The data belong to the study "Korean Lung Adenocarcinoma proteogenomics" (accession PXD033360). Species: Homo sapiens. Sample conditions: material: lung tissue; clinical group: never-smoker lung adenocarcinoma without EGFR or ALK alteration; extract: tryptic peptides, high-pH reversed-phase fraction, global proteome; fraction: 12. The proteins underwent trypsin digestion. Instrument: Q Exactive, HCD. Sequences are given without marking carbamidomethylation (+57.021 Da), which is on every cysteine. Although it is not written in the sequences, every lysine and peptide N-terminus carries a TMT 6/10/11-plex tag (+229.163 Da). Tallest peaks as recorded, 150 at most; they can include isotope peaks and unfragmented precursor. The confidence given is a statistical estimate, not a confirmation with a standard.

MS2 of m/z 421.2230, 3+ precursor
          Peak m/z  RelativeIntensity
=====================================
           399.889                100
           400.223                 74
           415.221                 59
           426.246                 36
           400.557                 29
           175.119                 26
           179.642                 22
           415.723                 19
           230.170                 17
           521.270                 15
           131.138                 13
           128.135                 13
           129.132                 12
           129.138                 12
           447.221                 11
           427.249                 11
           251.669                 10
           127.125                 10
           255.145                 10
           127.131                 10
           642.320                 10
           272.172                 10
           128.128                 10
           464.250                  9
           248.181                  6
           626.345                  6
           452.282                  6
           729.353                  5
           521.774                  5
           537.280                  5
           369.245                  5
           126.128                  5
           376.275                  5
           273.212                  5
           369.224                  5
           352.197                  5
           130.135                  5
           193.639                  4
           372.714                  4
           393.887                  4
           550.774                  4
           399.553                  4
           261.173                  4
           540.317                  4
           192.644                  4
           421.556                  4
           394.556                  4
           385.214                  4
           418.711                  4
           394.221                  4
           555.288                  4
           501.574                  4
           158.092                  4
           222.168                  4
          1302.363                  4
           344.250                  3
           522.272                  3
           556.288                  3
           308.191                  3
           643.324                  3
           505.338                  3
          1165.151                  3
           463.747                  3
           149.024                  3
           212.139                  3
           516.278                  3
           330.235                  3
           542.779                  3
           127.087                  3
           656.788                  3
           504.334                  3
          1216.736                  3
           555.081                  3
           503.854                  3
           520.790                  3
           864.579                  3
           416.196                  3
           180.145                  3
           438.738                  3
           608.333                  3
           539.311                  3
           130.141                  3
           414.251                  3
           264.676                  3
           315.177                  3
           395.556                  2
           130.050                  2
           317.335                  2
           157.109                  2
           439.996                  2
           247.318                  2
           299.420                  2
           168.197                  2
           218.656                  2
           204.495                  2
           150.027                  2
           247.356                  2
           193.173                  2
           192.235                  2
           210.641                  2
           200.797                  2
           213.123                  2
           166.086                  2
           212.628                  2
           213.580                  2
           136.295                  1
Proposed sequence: RM[+15.9949]SSEGPPR
Confidence: 0.99
Mods: oxidation on M2 | Molecular formula: C48[13C]4H89N16[15N]O17S | Calculated mass: 1260.6448 Da | Precursor mass error: +1.9 ppm | Explained intensity: 65% | Cleavages seen: 8 of 8 | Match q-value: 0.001 | Source protein: Ataxin-2 (ATXN2, Q99700) | Residues: 614-622 | Order not fixed by the main ion series: none
Explained peaks: 175.12 = y1; 272.17 = y2; 369.22 = y3; 426.25 = y4; 555.29 = y5; 642.32 = y6; 729.35 = y7; 193.64 = b1++; 418.71 = b5++; 447.22 = b6++; 157.11 = y1-H2O; 158.09 = y1-NH3; 255.15 = y2-NH3; 352.20 = y3-NH3; 537.28 = y5-H2O; 516.28 = b2-NH3; 399.89 = precursor-CH4SO+++; 415.22 = precursor-H2O+++; 230.17 = tag ion; 126.13 = reporter ion; 127.13 = reporter ion; 127.13 = reporter ion; 128.13 = reporter ion; 128.14 = reporter ion; 129.13 = reporter ion; 129.14 = reporter ion; 130.14 = reporter ion; 130.14 = reporter ion; 131.14 = reporter ion; 400.22 = precursor-CH4SO+++ isotope; 400.56 = precursor-CH4SO+++ 2nd isotope; 427.25 = y4 isotope; 643.32 = y6 isotope